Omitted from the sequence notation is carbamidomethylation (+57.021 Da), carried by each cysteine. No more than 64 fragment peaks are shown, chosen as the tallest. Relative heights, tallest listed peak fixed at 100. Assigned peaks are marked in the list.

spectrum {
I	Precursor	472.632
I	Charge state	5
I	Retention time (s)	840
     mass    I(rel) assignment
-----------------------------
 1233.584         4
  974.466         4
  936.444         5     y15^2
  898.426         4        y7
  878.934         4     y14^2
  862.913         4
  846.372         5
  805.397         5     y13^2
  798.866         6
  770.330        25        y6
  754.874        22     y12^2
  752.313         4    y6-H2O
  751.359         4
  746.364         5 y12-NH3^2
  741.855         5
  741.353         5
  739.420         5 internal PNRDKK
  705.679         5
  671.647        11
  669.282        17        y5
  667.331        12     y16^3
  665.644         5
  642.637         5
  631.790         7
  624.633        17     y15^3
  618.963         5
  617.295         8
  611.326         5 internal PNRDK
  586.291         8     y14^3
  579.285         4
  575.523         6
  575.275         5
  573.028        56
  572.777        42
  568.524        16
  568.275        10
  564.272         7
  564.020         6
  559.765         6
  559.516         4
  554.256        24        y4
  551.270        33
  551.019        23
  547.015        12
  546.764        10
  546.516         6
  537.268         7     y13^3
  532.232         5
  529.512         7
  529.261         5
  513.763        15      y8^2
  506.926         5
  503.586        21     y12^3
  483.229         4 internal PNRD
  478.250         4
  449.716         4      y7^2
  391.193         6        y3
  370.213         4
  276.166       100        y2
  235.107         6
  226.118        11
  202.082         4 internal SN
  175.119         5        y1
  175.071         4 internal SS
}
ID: ASSNKDFTPNRDKKTDYDTR (0.99)
Modified residues: none; Theoretical neutral mass: 2358.1200 Da; Explained intensity: 47%; Organism: Homo sapiens; Neutral mass: 2358.124 Da; Residues whose order the peaks leave open: A1-N4, P9-D12

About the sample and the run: Taxonomy: Homo sapiens. Conditions of this sample: strain: HEK293T; material: cells. The protease used was trypsin. How were the ions fragmented? By HCD.